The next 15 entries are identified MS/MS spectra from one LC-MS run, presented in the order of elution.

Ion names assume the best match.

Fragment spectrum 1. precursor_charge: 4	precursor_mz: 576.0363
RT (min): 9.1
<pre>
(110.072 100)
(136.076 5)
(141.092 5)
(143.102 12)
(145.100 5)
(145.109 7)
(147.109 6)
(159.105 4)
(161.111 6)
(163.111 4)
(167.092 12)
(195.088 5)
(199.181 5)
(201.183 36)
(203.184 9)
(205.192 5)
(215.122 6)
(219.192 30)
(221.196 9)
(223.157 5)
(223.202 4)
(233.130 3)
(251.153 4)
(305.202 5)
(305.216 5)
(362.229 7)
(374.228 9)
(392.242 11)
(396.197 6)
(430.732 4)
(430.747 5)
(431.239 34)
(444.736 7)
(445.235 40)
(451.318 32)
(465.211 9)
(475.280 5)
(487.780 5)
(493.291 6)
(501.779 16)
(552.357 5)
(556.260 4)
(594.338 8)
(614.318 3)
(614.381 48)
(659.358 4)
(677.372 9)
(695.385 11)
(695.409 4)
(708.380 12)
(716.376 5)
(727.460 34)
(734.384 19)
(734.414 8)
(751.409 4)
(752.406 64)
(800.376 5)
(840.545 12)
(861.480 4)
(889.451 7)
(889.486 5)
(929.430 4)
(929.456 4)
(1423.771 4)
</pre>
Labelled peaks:
y1	451.318
y2	552.357
b1	362.229
b3	614.318
b5	800.376
b6	929.430
b6²⁺	465.211
b8-H2O²⁺	556.260
immonium H	110.072
Rank 1: (+304.21)-GHDGEEVTETQDFTK(+304.21)
Certainty: probable
Probable co-eluting peptide: (+304.21)-STTTGHLIYK(+304.21)/3 at m/z 577.00, with b2 493.291, b3 594.338, b4 695.385, y3 727.460, b5 752.406, y4 840.545

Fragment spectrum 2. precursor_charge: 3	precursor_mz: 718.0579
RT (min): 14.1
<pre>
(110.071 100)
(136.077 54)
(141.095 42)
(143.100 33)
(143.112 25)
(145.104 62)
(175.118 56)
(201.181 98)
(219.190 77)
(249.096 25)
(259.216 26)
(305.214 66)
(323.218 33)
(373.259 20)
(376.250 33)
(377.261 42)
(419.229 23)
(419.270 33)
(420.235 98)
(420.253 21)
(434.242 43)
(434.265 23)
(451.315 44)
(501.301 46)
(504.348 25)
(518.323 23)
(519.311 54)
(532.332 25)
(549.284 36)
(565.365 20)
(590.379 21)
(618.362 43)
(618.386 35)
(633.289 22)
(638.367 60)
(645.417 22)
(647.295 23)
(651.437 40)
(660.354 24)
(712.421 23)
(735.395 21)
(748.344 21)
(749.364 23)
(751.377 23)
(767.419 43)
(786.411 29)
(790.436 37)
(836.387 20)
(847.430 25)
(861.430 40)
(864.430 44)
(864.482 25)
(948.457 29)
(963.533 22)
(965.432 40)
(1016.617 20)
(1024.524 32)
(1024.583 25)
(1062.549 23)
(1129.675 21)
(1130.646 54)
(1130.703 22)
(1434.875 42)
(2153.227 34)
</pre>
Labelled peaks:
y1	451.315
y2	565.365
y3	712.421
b5	735.395
b6	864.430
b8	1062.549
b4-H2O	660.354
immonium H	110.071
Rank 1: (+304.21)-NSATGEVVIQHFNK(+304.21)
Certainty: probable

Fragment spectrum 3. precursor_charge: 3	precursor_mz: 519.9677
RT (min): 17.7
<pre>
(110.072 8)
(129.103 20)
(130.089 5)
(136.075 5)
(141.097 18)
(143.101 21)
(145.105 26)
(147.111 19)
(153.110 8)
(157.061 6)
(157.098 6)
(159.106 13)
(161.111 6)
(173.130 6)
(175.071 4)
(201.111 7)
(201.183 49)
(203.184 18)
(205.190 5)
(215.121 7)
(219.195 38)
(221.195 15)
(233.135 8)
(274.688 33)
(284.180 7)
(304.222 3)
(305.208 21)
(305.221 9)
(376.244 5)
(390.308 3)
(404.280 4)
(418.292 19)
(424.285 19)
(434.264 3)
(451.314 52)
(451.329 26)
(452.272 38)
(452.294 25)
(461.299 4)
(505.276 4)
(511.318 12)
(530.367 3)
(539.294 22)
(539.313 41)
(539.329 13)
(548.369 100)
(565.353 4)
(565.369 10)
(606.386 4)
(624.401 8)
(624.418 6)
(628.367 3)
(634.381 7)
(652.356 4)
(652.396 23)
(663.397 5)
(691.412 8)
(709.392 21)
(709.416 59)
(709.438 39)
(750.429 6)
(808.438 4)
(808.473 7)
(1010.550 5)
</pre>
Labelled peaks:
y1	451.314
y2	548.369
y2²⁺	274.688
y3	663.397
y4	750.429
b2	539.313
b3	652.396
b4	709.416
b7	1010.550
b3-H2O	634.381
b4-H2O	691.412
a1	424.285
a2	511.318
a3	624.401
Rank 1: (+304.21)-FSLGVSDPK(+304.21)
Certainty: secure

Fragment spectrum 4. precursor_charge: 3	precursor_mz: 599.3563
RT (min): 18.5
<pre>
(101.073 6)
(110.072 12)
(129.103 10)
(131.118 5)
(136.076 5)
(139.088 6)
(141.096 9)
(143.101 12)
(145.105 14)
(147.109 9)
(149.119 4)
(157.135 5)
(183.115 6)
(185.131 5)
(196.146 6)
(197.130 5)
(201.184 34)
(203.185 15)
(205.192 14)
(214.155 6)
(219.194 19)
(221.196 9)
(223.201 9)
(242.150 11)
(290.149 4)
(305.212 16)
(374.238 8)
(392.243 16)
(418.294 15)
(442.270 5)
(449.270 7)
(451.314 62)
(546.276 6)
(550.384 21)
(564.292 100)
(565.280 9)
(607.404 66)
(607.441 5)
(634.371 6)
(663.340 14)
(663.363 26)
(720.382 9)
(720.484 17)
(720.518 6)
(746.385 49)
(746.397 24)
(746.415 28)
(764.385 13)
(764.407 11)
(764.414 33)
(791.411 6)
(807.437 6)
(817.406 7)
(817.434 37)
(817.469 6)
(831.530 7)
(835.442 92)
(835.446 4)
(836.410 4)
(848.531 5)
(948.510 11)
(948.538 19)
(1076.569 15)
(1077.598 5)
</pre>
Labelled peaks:
y1	451.314
y2	550.384
y3	607.404
y4	720.484
b1	392.243
b2	449.270
b3	564.292
b4	663.363
b5	764.407
b6	835.446
b7	948.538
b8	1076.569
y5-NH3	831.530
b3-H2O	546.276
b5-H2O	746.397
b6-H2O	817.434
int. LQ-CO	214.155
int. LQ	242.150
cleaved tag	305.212
Rank 1: (+304.21)-SGDVTALQIGVK(+304.21)
Certainty: secure

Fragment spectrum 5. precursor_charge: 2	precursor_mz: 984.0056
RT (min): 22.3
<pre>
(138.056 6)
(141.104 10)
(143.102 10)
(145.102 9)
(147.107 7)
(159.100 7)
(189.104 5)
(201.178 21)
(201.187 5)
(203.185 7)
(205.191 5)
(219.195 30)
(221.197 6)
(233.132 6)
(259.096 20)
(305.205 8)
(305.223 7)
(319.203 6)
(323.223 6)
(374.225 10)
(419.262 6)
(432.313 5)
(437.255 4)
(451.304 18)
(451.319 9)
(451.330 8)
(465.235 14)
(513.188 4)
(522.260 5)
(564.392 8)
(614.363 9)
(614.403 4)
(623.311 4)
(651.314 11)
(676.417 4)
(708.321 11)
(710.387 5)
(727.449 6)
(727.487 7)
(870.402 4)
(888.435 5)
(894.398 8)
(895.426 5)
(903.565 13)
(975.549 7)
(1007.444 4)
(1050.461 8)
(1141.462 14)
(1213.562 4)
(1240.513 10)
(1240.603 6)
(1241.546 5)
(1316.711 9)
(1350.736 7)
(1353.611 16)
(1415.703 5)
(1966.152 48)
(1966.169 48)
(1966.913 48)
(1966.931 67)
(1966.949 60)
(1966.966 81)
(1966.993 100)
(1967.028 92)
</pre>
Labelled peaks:
y1	451.319
y3	727.449
b1	465.235
b2	522.260
b3	651.314
b4	708.321
b5	894.398
b7	1141.462
b8	1240.513
b9	1353.611
a3	623.311
prec	1966.993
Rank 1: (+304.21)-C(+57.02)GEGWSC(+57.02)VIYK(+304.21)
Certainty: probable

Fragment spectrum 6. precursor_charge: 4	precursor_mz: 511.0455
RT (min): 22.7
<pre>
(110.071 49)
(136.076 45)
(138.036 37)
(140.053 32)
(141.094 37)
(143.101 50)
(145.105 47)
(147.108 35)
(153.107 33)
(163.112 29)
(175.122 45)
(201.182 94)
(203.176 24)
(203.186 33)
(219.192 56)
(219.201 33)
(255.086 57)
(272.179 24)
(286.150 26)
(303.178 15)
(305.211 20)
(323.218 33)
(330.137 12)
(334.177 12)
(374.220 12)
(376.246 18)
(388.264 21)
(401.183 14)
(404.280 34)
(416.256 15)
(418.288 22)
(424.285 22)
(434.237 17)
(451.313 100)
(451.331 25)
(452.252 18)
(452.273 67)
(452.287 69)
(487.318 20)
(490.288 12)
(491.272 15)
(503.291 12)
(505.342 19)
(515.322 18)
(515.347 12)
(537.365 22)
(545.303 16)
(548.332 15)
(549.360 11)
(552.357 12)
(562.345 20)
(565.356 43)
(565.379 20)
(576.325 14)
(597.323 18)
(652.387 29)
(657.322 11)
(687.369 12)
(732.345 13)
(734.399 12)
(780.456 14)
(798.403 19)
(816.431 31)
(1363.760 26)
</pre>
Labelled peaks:
y1	175.122
y2	303.178
y3	416.256
y4	515.322
y6	687.369
y7	816.431
y9	1363.760
b1	452.287
b2	565.356
y2-NH3	286.150
y7-H2O	798.403
a1	424.285
a2	537.365
int. DK(+304.21)EG	734.399
cleaved tag	305.211
Rank 1: (+304.21)-FLIDK(+304.21)EGDVIQR
Certainty: secure

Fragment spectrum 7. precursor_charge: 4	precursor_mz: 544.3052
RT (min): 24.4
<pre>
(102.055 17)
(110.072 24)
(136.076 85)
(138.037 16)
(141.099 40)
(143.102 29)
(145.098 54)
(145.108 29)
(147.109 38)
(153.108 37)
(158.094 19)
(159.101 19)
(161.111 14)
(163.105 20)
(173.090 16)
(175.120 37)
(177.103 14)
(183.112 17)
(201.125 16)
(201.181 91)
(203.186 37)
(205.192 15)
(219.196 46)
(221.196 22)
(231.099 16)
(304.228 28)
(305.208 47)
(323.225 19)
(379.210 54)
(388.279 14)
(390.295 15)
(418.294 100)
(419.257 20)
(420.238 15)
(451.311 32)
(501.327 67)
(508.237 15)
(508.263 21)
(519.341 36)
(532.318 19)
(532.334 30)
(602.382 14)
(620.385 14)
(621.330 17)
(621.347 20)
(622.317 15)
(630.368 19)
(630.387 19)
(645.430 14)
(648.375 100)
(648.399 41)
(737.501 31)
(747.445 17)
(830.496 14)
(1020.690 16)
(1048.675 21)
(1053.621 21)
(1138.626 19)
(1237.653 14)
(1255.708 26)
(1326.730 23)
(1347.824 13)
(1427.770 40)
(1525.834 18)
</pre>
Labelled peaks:
y1	175.120
y3	379.210
y5	621.330
y6	1053.621
y8	1255.708
y9	1326.730
y10	1427.770
b1	418.294
b2	519.341
b3	648.399
b4	747.445
y1-NH3	158.094
y8-H2O	1237.653
b2-H2O	501.327
b3-H2O	630.368
b5-H2O	830.496
a1	390.295
a3	620.385
immonium E	102.055
Rank 1: (+304.21)-LTEVTASDK(+304.21)LEGFR
Certainty: secure

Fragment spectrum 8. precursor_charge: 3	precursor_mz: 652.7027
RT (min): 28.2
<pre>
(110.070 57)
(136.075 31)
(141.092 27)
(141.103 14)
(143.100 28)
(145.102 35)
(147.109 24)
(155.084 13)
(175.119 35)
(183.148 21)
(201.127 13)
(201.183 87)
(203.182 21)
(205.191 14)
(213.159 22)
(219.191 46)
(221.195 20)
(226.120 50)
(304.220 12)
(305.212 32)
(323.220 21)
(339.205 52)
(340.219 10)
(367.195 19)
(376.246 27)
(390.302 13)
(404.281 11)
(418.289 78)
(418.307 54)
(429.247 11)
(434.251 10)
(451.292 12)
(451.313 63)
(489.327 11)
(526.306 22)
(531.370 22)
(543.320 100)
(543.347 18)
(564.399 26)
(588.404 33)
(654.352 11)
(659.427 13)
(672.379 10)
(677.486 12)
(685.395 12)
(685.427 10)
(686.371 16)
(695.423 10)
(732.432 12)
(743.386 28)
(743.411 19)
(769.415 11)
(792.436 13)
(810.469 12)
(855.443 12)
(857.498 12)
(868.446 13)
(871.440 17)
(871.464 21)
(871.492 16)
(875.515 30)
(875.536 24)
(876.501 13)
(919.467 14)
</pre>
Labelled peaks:
y1	175.119
y5	543.320
y6	672.379
y7	743.411
y8	871.464
b1	418.289
b3	588.404
b4	659.427
b6	875.515
y4-NH3	429.247
y5-NH3	526.306
y6-H2O	654.352
b6-H2O	857.498
a1	390.302
int. PLQ	339.205
cleaved tag	305.212
Rank 1: (+304.21)-LIGATDPLQAEPGTIR
Certainty: secure

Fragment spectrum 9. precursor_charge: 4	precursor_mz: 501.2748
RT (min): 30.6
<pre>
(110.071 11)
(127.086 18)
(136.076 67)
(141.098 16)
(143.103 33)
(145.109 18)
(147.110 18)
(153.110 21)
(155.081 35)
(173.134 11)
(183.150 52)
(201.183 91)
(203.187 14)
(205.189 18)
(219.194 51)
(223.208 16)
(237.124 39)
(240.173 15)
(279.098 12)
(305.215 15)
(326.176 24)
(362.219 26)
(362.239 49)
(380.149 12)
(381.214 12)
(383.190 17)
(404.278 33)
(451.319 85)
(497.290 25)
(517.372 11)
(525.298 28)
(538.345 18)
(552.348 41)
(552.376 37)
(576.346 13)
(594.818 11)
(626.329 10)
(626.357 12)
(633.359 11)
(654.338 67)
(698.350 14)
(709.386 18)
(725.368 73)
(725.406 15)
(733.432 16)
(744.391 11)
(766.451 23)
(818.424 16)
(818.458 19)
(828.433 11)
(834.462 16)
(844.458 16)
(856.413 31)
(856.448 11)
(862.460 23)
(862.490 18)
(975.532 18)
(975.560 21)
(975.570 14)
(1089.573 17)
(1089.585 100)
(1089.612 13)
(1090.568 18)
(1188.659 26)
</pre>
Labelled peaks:
y1	451.319
y2	552.376
y4	766.451
b1	362.239
b2	525.298
b3	654.338
b4	725.368
b5	856.413
a3	626.357
int. GPID	383.190
immonium Y	136.076
cleaved tag	305.215
Rank 1: (+304.21)-GYEAMLGPIDVTK(+304.21)
Certainty: secure

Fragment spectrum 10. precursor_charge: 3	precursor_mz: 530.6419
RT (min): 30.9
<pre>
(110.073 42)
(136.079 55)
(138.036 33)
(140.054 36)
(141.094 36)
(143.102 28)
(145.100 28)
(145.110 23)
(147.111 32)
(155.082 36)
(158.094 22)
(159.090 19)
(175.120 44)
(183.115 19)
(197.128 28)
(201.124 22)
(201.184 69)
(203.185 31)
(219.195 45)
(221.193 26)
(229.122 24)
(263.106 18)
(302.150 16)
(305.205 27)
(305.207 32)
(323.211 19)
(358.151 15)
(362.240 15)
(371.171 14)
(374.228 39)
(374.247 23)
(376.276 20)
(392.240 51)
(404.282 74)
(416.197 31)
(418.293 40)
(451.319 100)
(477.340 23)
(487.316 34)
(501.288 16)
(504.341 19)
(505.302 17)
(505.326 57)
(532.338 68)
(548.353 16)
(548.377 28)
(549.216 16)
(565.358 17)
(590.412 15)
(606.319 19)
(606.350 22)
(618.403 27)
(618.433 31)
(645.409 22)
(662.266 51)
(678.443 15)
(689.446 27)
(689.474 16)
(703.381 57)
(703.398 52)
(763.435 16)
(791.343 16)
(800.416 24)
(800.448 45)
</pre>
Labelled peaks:
y1	175.120
y6	703.381
y7	800.448
b1	392.240
b2	505.326
b3	618.403
b4	689.446
y1-NH3	158.094
b2-H2O	487.316
a2	477.340
a3	590.412
int. PGF	302.150
Rank 1: (+304.21)-SLLATPPGFNLR
Certainty: secure

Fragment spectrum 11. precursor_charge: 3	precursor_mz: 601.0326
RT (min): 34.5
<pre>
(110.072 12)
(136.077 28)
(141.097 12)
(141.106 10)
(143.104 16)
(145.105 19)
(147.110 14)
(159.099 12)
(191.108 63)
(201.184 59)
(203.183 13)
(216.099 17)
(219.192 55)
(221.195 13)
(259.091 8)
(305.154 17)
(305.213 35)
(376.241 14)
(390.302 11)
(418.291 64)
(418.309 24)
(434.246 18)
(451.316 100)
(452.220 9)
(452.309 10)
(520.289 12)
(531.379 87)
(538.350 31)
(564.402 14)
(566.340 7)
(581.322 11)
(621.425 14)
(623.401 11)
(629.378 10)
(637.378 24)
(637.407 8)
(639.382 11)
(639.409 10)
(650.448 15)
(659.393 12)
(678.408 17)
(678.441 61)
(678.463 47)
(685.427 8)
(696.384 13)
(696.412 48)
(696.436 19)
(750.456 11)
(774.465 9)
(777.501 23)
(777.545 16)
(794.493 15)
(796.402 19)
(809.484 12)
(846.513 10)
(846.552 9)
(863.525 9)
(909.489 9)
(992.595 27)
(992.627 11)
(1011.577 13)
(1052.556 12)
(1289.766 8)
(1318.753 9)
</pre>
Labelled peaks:
y1	451.316
y2	538.350
y3	639.409
y4	696.412
y5	809.484
b1	418.291
b2	531.379
b3	678.441
b4	777.501
b6	992.595
y4-H2O	678.408
b5-H2O	846.552
a1	390.302
a3	650.448
cleaved tag	305.213
Rank 1: (+304.21)-ILFVSQIGTSK(+304.21)
Certainty: secure

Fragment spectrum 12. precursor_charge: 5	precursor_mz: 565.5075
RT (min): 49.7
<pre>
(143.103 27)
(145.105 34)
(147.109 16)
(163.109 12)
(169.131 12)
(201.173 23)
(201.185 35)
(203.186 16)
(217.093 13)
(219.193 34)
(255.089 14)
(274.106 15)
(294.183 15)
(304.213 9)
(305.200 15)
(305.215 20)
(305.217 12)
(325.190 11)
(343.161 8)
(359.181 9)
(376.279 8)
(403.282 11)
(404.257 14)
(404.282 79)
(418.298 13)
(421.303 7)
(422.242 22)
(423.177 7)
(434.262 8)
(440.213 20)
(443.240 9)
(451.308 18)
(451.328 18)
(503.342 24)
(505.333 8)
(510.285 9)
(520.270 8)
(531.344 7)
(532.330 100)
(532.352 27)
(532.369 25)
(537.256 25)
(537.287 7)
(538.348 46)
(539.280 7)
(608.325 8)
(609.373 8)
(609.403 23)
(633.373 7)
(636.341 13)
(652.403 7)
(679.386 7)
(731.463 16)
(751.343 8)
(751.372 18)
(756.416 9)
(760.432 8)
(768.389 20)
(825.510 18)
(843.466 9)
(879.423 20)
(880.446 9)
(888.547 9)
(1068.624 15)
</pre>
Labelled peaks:
y2	538.348
y3²⁺	305.200
y5²⁺	422.242
b1	404.282
b2	532.330
b5	825.510
a1	376.279
int. VQD	343.161
int. PVQD	440.213
int. PVQDV	539.280
Rank 1: (+304.21)-VQPPVQDVDQLASEGLSFASK(+304.21)
Certainty: probable

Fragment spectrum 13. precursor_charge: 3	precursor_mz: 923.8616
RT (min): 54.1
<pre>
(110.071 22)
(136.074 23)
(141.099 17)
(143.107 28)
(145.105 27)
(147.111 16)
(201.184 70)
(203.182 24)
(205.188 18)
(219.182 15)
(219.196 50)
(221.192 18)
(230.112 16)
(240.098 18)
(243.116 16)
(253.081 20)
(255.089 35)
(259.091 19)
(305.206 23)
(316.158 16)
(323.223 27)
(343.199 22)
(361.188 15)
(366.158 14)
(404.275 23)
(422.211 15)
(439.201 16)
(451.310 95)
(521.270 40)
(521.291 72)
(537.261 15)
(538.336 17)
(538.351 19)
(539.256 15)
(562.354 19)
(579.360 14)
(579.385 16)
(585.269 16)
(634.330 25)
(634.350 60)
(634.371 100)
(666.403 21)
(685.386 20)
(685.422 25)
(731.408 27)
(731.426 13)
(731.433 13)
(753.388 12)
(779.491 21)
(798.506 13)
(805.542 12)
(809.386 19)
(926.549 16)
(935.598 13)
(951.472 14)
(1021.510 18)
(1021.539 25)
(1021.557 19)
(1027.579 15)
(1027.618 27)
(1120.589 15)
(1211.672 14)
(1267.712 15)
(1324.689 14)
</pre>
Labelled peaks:
y1	451.310
y3	579.385
y4	666.403
y5	779.491
y7	935.598
b1	404.275
b8	1021.539
b9	1120.589
b11	1324.689
y3-NH3	562.354
Rank 1: (+304.21)-VESGSSVAVFGLGAVGLGVISGAK(+304.21)
Certainty: probable

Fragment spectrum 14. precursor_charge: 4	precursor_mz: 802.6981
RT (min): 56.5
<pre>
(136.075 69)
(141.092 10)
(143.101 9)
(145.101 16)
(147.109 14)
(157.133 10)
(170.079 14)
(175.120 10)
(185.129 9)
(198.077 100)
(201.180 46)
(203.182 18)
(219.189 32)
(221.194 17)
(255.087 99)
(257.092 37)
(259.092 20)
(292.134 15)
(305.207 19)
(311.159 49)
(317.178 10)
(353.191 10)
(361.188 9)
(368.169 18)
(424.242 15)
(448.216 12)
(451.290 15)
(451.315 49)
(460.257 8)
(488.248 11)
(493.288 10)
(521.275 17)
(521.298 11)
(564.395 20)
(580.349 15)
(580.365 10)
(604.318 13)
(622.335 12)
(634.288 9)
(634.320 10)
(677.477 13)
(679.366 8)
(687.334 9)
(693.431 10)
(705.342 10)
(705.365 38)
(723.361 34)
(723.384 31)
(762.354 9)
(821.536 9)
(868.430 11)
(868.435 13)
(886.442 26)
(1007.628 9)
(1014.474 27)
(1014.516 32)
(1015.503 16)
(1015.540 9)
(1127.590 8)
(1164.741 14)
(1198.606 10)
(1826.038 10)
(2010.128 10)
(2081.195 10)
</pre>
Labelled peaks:
y1	451.315
y2	580.365
y10	1826.038
y12	2010.128
y13	2081.195
b3	622.335
b4	723.384
b5	886.442
b6	1014.516
b7	1127.590
b8	1198.606
y5-H2O²⁺	460.257
b3-H2O	604.318
b4-H2O	705.365
b5-H2O	868.435
a2	493.288
immonium Y	136.075
Rank 1: (+304.21)-SETTYQIALAIK(+304.21)DEVEDLEK(+304.21)
Certainty: probable

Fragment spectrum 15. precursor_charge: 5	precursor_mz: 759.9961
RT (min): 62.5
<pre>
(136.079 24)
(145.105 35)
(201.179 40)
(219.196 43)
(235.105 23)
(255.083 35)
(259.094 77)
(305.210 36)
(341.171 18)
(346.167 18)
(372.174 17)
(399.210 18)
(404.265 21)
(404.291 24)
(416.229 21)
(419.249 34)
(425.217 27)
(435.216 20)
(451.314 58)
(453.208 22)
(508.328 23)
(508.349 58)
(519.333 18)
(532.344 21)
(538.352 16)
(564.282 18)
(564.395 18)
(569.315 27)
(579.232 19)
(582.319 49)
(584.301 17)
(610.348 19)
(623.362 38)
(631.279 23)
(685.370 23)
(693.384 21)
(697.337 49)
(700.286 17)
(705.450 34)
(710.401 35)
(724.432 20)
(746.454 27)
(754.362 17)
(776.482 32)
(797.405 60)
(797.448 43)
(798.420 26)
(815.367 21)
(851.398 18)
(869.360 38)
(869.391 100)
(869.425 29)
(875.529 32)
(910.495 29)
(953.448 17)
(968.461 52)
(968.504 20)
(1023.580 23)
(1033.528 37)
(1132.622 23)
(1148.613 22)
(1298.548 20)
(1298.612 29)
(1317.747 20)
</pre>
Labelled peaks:
y1	451.314
y2	508.349
y3	623.362
y4	710.401
y5²⁺	399.210
y6	910.495
y7	1023.580
b1	419.249
b2	582.319
b3	697.337
b4	754.362
b5	869.391
b6	968.461
b9	1298.548
y4-NH3	693.384
y13-H2O²⁺	797.448
b5-H2O	851.398
cleaved tag	305.210
Rank 1: (+304.21)-NYDGDVQSDLLAQGFGSLGLMTSVLLSSDGK(+304.21)
Certainty: probable

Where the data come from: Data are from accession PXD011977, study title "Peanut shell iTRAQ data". Sample source (organism): Arachis hypogaea. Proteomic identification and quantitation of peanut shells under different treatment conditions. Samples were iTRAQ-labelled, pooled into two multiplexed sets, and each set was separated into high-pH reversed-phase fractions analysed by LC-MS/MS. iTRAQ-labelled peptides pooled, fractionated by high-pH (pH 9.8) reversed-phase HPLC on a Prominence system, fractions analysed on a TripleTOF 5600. Sample details: run type: fraction series; material: shell; extract: high-pH reversed-phase peptide fraction; itraq channels: mixed treatment conditions. Protease used: trypsin. Mass spectrometer used: TripleTOF 5600.